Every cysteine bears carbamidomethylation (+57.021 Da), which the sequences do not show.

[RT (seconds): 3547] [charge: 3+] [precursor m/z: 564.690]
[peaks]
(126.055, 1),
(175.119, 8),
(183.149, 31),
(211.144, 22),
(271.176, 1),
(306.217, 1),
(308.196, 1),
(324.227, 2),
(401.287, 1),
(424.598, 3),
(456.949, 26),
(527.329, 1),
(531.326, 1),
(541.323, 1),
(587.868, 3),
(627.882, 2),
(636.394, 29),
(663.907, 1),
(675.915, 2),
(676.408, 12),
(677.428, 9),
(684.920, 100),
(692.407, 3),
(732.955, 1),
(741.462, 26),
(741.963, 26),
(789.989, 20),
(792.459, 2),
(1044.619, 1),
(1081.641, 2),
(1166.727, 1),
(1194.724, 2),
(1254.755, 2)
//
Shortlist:
1. LPLPPLLRDYLLLR (0.99)
PTMs: none | Elemental formula: C82H138N20O18 | Calculated mass: 1691.0498 Da | Bonds covered: 10 of 13 | Species: Homo sapiens | Stretches of unproven order: L7-R8, Y10-L11
Peaks accounted for:
175.119 → y1
183.149 → a2
211.144 → b2
271.176 → y2-NH3
306.217 → b3-H2O
308.196 → internal-PLP
324.227 → b3
401.287 → y3
456.949 → y11³⁺
531.326 → y8²⁺
587.868 → y9²⁺
627.882 → y10-NH3²⁺
636.394 → y10²⁺
675.915 → y11-H2O²⁺
676.408 → y11-NH3²⁺
677.428 → y5
684.920 → y11²⁺
692.407 → internal-PPLLRD
732.955 → y12-NH3²⁺
741.462 → y12²⁺
741.963 → y12²⁺ M+1
789.989 → y13²⁺
792.459 → y6
1044.619 → y8-NH3
1254.755 → y10-NH3

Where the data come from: The sample is from Homo sapiens. Protein cleavage by trypsin. Peptides were fragmented with HCD.